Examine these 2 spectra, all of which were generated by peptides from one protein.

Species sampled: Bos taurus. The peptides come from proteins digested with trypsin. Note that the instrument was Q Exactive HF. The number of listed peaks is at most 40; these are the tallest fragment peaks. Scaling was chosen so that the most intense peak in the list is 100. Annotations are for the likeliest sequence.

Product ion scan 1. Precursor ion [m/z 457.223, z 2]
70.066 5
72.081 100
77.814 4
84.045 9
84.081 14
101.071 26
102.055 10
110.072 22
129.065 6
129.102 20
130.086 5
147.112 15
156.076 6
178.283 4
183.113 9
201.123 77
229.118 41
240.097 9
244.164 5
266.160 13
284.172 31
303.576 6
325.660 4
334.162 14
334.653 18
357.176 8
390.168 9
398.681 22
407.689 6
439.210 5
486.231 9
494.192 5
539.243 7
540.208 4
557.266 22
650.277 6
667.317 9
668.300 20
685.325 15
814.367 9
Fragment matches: 147.11 = y1 +K, 284.17 = y2 +H, 486.23 = y4 +SD, 557.27 = y5 +A, 685.33 = y6 +Q, 814.37 = y7 +E, 407.69 = y7²⁺, 229.12 = b2 +VE, 357.18 = b3 +Q, 129.10 = y1-H2O, 130.09 = y1-NH3, 266.16 = y2-H2O, 667.32 = y6-H2O, 668.30 = y6-NH3, 334.16 = y6-H2O²⁺, 334.65 = y6-NH3²⁺, 398.68 = y7-H2O²⁺, 201.12 = a2, 72.08 = imm V, 84.05 = imm E-H2O, 84.08 = imm K-NH3, 101.07 = imm Q, 102.06 = imm E, 110.07 = imm H
Best hit: VEQASDHK - very strong

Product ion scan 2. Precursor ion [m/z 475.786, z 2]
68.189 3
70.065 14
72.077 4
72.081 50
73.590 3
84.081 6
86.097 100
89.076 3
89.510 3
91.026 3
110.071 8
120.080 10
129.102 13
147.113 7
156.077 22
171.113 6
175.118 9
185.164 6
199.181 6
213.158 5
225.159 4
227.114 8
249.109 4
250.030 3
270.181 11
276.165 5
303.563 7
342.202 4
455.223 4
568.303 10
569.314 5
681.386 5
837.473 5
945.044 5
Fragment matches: 156.08 = y1 +H, 227.11 = y2 +A, 455.22 = y4 +DL, 568.30 = y5 +I, 681.39 = y6 +I, 837.47 = y8 +GV, 171.11 = b2 +LG, 270.18 = b3 +V, 185.16 = int. VI-CO, 213.16 = int. VI, 342.20 = int. IID, 72.08 = imm V, 86.10 = imm L/I, 110.07 = imm H
Best hit: LGVIIDLAH - very strong

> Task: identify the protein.
Dipeptidase 1 (DPEP1, Q3SZM7).

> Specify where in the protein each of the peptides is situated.
LGVIIDLAH (206-214), VEQASDHK (353-360).

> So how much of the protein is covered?
In residues: 17 of 410, or 4%.